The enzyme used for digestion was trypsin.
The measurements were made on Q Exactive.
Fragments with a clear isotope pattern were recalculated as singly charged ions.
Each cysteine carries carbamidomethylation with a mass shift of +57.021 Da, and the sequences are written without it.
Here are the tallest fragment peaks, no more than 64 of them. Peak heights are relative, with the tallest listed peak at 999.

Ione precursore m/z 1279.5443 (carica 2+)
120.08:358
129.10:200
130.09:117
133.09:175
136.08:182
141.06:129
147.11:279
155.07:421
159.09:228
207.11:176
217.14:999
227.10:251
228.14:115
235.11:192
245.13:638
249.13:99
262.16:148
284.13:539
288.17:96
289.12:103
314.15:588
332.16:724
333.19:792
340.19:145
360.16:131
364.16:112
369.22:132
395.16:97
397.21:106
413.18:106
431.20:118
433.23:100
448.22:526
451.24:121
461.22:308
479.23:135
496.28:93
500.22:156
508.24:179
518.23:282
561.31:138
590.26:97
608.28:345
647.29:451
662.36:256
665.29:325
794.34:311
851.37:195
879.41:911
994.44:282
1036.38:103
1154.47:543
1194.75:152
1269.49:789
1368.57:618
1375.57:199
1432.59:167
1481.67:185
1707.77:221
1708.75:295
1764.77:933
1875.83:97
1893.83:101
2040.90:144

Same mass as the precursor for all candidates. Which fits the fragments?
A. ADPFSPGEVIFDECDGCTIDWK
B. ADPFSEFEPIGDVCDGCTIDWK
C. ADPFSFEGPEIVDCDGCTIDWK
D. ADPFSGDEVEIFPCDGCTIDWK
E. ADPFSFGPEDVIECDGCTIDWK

C (ADPFSFEGPEIVDCDGCTIDWK). Tally of matched b and y ions: 12 for A, 15 for B, 21 for C, 12 for D and 14 for E.

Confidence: 0.99
What each peak is: F immonium at 120.08; y1-18 at 129.10; y1-17 at 130.09; y1 at 147.11; W immonium at 159.09; int(FS-28) at 207.11; int(PF-28) at 217.14; int(PE) at 227.10; int(FS) at 235.11; int(PF) at 245.13; b3 at 284.13; int(PFS-18) at 314.15; int(PFS) at 332.16; y2 at 333.19; int(PEI) at 340.19; int(DPF) at 360.16; int(GPEI) at 397.21; b4 at 431.20; y3 at 448.22; int(PFSF) at 479.23; b5-18 at 500.22; b5 at 518.23; y4 at 561.31; int(PFSFE) at 608.28; b6-18 at 647.29; y5 at 662.36; b6 at 665.29; b7 at 794.34; b8 at 851.37; y7 at 879.41; y8 at 994.44; y9 at 1154.47; y10 at 1269.49; y11 at 1368.57; y12 at 1481.67; y14 at 1707.77; y15 at 1764.77; y16-18 at 1875.83; y16 at 1893.83; y17 at 2040.90